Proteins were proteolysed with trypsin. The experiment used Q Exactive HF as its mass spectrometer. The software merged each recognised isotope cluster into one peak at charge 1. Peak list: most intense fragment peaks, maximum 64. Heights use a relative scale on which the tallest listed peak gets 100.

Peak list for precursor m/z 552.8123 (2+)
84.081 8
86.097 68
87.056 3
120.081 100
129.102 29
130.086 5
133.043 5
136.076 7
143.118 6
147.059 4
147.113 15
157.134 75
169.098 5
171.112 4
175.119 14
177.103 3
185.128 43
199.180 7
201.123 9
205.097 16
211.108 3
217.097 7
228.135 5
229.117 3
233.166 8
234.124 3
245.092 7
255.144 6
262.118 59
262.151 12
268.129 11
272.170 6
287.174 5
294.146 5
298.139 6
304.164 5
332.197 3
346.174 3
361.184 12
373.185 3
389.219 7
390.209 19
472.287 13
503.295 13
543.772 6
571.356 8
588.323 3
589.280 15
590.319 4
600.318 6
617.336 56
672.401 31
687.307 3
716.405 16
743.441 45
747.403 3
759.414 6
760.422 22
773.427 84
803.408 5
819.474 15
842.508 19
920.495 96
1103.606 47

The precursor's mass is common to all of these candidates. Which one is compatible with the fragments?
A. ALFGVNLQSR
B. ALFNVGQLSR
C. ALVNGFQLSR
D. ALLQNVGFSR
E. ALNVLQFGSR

A, namely ALFGVNLQSR. The counts of b and y ions that match are 11 for A, 7 for B, 5 for C, 4 for D and 4 for E.

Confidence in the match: firm, 99%
Ions assigned: 120.081 = F immonium, 920.495 = y(8), 773.427 = y(7), 157.134 = a(2), 86.097 = L/I immonium, 617.336 = y(5), 185.128 = b(2), 390.209 = y(3), 205.097 = internal-FG, 716.405 = y(6), 175.119 = y(1), 503.295 = y(4), 262.151 = y(2), 389.219 = b(4), 228.135 = internal-NL, 304.164 = internal-FGV, 373.185 = y(3)-NH3, 87.056 = N immonium, 177.103 = internal-FG-CO, 332.197 = b(3)